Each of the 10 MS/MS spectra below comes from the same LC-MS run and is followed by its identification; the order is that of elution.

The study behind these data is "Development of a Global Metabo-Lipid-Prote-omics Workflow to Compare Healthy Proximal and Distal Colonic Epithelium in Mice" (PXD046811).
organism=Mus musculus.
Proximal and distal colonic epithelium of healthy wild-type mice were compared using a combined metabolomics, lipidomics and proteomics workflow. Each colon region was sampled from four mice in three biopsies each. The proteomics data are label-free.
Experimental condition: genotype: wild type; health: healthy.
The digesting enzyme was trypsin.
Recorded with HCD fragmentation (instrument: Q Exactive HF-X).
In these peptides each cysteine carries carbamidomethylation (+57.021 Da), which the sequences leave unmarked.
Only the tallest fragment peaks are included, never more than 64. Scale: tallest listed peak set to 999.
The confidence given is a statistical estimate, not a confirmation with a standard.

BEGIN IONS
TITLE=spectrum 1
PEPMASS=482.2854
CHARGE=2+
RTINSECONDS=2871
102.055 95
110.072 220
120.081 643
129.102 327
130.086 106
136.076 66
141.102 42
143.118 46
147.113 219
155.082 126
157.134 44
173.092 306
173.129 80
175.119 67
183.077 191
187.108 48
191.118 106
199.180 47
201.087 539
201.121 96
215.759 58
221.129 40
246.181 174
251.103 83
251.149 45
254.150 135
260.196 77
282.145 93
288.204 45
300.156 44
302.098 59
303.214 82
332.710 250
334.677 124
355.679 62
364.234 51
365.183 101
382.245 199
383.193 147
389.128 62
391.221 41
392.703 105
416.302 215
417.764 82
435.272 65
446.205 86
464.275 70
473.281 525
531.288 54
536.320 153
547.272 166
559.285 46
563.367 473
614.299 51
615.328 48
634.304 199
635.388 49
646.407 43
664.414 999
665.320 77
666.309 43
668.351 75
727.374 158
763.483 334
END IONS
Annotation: [(147.113, "y1 +K"), (303.214, "y2 +R"), (416.302, "y3 +L"), (563.367, "y4 +F"), (664.414, "y5 +T"), (332.710, "y5++"), (763.483, "y6 +V"), (382.245, "y6++"), (417.764, "y7++ +A"), (201.087, "b2 +EA"), (300.156, "b3 +V"), (129.102, "y1-H2O"), (130.086, "y1-NH3"), (646.407, "y5-H2O"), (183.077, "b2-H2O"), (282.145, "b3-H2O"), (383.193, "b4-H2O"), (102.055, "a1"), (173.092, "a2"), (473.281, "parent-H2O++"), (120.081, "Imm-F")]
Suggested sequence: EAVTFLRK, 0.99
Elemental formula: C44H74N12O12
Theoretical neutral mass: 962.5549 Da
Observed mass: 962.556 Da

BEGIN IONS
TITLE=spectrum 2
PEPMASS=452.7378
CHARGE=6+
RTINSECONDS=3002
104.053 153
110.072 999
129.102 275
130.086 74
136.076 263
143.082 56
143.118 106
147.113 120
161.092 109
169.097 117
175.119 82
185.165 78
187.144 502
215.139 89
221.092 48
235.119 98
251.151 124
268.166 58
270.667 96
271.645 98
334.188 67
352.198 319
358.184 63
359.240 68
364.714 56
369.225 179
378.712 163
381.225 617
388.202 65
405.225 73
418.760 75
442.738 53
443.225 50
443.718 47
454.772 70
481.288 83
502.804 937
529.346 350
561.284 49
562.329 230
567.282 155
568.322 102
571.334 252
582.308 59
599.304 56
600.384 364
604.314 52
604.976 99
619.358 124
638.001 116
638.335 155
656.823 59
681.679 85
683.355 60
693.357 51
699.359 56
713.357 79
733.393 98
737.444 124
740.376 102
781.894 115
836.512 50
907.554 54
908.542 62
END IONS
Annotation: [(147.113, "y1 +K"), (908.542, "y8"), (454.772, "y8++"), (599.304, "y10++ +EC"), (656.823, "y11++ +D"), (713.357, "y12++ +L"), (781.894, "y13++ +H"), (567.282, "y14+++ +H"), (604.976, "y15+++ +I"), (638.001, "y16+++ +V"), (681.679, "y17+++ +M"), (129.102, "y1-H2O"), (130.086, "y1-NH3"), (161.092, "a2"), (358.184, "internal SNR"), (481.288, "internal NRPL"), (104.053, "Imm-M"), (110.072, "Imm-H"), (638.335, "y16+++ M+1")]
Suggested sequence: TSNRPLMVIHHLDECPHSQALKK, 0.90
Elemental formula: C116H191N37O34S2
Theoretical neutral mass: 2710.3796 Da
Observed mass: 2710.383 Da

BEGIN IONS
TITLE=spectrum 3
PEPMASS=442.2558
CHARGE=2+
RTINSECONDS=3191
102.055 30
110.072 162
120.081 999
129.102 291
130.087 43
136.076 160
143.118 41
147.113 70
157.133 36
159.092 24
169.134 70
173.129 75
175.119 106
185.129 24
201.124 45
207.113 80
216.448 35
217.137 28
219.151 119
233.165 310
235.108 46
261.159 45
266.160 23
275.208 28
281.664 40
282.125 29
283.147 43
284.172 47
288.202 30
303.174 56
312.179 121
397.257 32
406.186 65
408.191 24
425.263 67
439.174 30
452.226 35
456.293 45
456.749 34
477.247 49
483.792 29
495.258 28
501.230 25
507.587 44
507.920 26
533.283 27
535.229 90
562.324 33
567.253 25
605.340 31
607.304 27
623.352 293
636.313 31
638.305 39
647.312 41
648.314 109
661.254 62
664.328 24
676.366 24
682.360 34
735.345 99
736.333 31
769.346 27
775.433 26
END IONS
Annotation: [(147.113, "y1 +K"), (284.172, "y2 +H"), (397.257, "y3 +L"), (623.352, "y5 +PE"), (312.179, "y5++"), (261.159, "b2 +FL"), (129.102, "y1-H2O"), (130.087, "y1-NH3"), (266.160, "y2-H2O"), (605.340, "y5-H2O"), (303.174, "y5-H2O++"), (233.165, "a2"), (477.247, "internal PELH"), (102.055, "Imm-E"), (110.072, "Imm-H"), (120.081, "Imm-F")]
Suggested sequence: FLPELHK, 0.90
Elemental formula: C43H66N10O10
Theoretical neutral mass: 882.4963 Da
Observed mass: 882.497 Da

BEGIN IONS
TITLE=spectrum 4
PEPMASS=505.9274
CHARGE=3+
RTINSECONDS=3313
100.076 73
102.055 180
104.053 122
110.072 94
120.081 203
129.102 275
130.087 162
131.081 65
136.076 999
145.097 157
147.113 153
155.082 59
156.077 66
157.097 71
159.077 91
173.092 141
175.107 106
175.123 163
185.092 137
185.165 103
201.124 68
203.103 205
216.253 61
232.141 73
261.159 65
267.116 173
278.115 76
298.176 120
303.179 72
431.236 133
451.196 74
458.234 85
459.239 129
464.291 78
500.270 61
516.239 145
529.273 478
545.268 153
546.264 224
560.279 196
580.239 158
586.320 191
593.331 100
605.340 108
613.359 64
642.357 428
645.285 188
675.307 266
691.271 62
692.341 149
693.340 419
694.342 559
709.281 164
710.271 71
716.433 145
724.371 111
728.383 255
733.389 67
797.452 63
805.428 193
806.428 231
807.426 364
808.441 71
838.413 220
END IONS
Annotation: [(303.179, "y2 +QR"), (431.236, "y3 +Q"), (560.279, "y4 +E"), (675.307, "y5 +D"), (694.342, "y11++"), (500.270, "b4"), (613.359, "b5 +L"), (728.383, "b6 +D"), (298.176, "b5-H2O++"), (102.055, "Imm-E")]
Suggested sequence: KLEELDLDEQQR, 0.99
Elemental formula: C63H106N18O25
Theoretical neutral mass: 1514.7577 Da
Observed mass: 1514.760 Da

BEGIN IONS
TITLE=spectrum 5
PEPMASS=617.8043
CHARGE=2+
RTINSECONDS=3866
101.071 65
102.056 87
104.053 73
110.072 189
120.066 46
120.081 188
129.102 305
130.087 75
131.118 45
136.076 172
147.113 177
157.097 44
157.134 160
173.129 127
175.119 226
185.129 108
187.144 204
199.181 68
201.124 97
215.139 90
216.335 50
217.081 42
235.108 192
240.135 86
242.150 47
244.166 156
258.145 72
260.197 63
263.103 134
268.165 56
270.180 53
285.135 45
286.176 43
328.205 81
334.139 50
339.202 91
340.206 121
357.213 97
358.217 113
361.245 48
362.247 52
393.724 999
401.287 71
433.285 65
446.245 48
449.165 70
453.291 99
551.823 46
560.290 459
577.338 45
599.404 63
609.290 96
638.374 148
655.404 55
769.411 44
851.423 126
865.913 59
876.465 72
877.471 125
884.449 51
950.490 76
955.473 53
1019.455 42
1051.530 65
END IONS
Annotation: [(175.119, "y1 +R"), (655.404, "y5"), (328.205, "y5++"), (393.724, "y6++ +M"), (560.290, "y9++ +FAD"), (263.103, "b2 +DF"), (334.139, "b3 +A"), (449.165, "b4 +D"), (638.374, "y5-NH3"), (769.411, "y6-NH3"), (884.449, "y7-NH3"), (955.473, "y8-NH3"), (235.108, "a2"), (609.290, "parent-NH3++"), (104.053, "Imm-M"), (120.081, "Imm-F")]
Suggested sequence: DFADMPNLRR, 0.99
Elemental formula: C52H83N17O16S
Theoretical neutral mass: 1233.5924 Da
Observed mass: 1233.594 Da

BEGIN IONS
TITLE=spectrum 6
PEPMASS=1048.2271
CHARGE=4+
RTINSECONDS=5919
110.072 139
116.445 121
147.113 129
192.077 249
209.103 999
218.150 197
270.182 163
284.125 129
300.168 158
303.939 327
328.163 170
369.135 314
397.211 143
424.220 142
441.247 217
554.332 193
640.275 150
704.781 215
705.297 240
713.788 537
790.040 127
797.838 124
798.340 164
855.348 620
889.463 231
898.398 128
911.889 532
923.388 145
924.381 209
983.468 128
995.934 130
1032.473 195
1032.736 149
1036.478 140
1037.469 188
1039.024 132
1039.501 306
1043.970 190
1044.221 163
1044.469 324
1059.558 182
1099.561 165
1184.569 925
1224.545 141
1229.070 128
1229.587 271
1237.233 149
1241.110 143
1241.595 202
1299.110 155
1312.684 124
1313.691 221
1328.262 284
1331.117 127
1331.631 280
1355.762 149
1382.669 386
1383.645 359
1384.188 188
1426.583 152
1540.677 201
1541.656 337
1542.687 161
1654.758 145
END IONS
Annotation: [(147.113, "y1 +K"), (218.150, "y2 +A"), (983.468, "y8"), (1043.970, "y18++"), (1184.569, "y21++ +PAI"), (790.040, "y21+++"), (1241.110, "y22++ +L"), (1382.669, "y25++ +PAD"), (209.103, "b2 +AH"), (369.135, "b3 +C"), (640.275, "b11++"), (1426.583, "b12 +M(ox)"), (713.788, "b12++"), (797.838, "b14++ +PA"), (855.348, "b15++ +D"), (911.889, "b16++ +L"), (995.934, "b18++ +PA"), (704.781, "b12-H2O++"), (284.125, "internal PAD"), (397.211, "internal PADL"), (110.072, "Imm-H"), (798.340, "b14++ M+1"), (1044.469, "y18++ M+1")]
Suggested sequence: AHCLSEVEHDTM(ox)PADLPAIAADFVEDQEVCKNYAEAK, 0.90
Elemental formula: C178H273N47O64S3
Theoretical neutral mass: 4188.8715 Da
Observed mass: 4188.879 Da

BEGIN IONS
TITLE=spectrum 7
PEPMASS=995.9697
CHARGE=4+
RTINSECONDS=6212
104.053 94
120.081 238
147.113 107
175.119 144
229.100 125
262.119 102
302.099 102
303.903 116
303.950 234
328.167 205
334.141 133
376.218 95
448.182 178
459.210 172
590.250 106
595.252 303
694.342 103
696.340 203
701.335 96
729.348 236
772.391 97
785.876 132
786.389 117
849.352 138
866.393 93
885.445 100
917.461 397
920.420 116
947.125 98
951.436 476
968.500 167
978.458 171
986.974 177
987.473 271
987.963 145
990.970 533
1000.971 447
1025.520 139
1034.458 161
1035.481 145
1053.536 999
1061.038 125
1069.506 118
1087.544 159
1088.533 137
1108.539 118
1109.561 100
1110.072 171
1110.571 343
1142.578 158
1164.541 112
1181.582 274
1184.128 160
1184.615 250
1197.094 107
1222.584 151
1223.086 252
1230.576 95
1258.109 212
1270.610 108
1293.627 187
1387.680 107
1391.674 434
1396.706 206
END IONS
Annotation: [(175.119, "y1 +R"), (1034.458, "y9"), (1391.674, "y12 +PLF"), (696.340, "y12++"), (990.970, "y17++"), (1108.539, "b11"), (729.348, "b14++ +YEG"), (785.876, "b15++ +I"), (951.436, "b18++ +CNG"), (1000.971, "b19++ +V"), (1164.541, "b22++ +PMV"), (920.420, "b9-H2O"), (328.167, "internal VPM"), (448.182, "internal FGDQ"), (459.210, "internal PMVM"), (590.250, "internal PMVMM"), (104.053, "Imm-M"), (120.081, "Imm-F")]
Suggested sequence: AFITHSGSHGIYEGICNGVPMVMMPLFGDQMDNAKR, 0.90
Elemental formula: C172H266N48O51S5
Theoretical neutral mass: 3979.8300 Da
Observed mass: 3979.850 Da

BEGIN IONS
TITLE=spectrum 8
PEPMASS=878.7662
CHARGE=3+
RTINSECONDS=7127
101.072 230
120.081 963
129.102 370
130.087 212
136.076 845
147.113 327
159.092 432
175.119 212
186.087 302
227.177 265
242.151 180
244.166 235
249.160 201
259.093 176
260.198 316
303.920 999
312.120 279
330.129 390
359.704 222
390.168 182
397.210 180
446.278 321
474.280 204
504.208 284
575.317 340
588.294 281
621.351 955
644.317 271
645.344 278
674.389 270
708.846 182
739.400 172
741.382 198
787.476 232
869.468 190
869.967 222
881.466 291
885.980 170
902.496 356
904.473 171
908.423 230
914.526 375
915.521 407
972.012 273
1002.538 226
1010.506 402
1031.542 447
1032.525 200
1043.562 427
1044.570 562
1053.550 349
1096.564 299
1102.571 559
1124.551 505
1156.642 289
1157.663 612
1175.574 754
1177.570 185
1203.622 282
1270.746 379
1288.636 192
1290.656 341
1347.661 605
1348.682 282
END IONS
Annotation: [(147.113, "y1 +K"), (260.198, "y2 +L"), (446.278, "y3 +W"), (575.317, "y4 +E"), (674.389, "y5 +V"), (787.476, "y6 +I"), (902.496, "y7 +D"), (1031.542, "y8 +E"), (1102.571, "y9 +A"), (1203.622, "y10 +T"), (1290.656, "y11 +S"), (1347.661, "y12 +G"), (474.280, "b4"), (621.351, "b5 +F"), (359.704, "b6++ +P"), (881.466, "b7 +Y"), (1010.506, "b8 +E"), (1124.551, "b9 +N"), (644.317, "b10++ +Y"), (129.102, "y1-H2O"), (130.087, "y1-NH3"), (390.168, "internal PYE"), (504.208, "internal PYEN"), (120.081, "Imm-F"), (136.076, "Imm-Y"), (159.092, "Imm-W")]
Suggested sequence: GRFLFPYENYGSTAEDIVEWLK, 0.99
Elemental formula: C124H176N28O36
Theoretical neutral mass: 2633.2802 Da
Observed mass: 2633.277 Da

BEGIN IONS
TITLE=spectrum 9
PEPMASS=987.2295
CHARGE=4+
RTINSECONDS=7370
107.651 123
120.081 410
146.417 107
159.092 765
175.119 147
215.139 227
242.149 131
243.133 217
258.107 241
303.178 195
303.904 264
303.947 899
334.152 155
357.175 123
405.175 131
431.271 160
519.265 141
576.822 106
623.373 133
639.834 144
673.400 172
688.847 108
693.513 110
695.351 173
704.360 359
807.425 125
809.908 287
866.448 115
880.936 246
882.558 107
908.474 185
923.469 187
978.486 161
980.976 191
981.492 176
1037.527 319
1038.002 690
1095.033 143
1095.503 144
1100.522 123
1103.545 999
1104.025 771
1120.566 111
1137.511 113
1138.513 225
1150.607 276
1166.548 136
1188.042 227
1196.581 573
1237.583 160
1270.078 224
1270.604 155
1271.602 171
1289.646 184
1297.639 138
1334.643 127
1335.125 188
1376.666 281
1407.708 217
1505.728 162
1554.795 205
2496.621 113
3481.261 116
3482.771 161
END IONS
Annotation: [(175.119, "y1 +R"), (303.178, "y3 +GA"), (431.271, "y4 +K"), (673.400, "y6 +EL"), (1289.646, "y11"), (1376.666, "y12 +S"), (688.847, "y12++"), (1505.728, "y13 +E"), (809.908, "y14++ +L"), (866.448, "y15++ +L"), (923.469, "y16++ +N"), (980.976, "y17++ +D"), (1038.002, "y18++ +N"), (1103.545, "y19++ +M"), (1196.581, "y20++ +W"), (1270.078, "y21++ +F"), (1334.643, "y22++ +E"), (243.133, "b2 +IE"), (357.175, "b3 +N"), (807.425, "b7"), (908.474, "b8 +T"), (1037.527, "b9 +E"), (519.265, "b9++"), (1150.607, "b10 +L"), (639.834, "b11++ +Q"), (1407.708, "b12 +E"), (704.360, "b12++"), (1554.795, "b13 +F"), (1188.042, "y20-NH3++"), (695.351, "b12-H2O++"), (215.139, "a2"), (242.149, "internal LQ"), (258.107, "internal QE"), (334.152, "internal FW"), (405.175, "internal QEF"), (120.081, "Imm-F"), (159.092, "Imm-W")]
Suggested sequence: IENISHLTELQEFWMNDNLLESWSDLDELKGAR, 0.99
Elemental formula: C174H265N45O58S
Theoretical neutral mass: 3944.8891 Da
Observed mass: 3944.889 Da

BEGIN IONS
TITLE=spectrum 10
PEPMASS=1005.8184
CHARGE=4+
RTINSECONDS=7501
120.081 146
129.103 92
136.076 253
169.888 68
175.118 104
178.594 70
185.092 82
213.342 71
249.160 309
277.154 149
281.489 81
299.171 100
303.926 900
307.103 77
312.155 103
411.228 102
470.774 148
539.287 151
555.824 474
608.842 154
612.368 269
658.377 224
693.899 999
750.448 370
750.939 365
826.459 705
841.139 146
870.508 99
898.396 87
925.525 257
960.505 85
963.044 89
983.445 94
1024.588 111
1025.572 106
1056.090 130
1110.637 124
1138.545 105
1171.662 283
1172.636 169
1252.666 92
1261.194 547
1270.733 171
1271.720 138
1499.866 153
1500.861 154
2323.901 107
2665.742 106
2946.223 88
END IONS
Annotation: [(826.459, "y7"), (925.525, "y8 +V"), (1024.588, "y9 +V"), (1171.662, "y10 +F"), (1270.733, "y11 +V"), (870.508, "y16++"), (1056.090, "y20++"), (1261.194, "y24++"), (841.139, "y24+++"), (277.154, "b2 +YL"), (608.842, "b11++"), (658.377, "b12++ +V"), (693.899, "b13++ +A"), (1499.866, "b14 +I"), (750.448, "b14++"), (129.103, "y1-H2O"), (1252.666, "y24-NH3++"), (1500.861, "y29-NH3++"), (249.160, "a2"), (299.171, "internal VQA"), (312.155, "internal PDV"), (120.081, "Imm-F"), (136.076, "Imm-Y")]
Suggested sequence: YLPGHKLPPNVVAIPDVVQAATGADILVFVVPHQFIGK, 0.90
Elemental formula: C191H299N47O48
Theoretical neutral mass: 4019.2401 Da
Observed mass: 4019.244 Da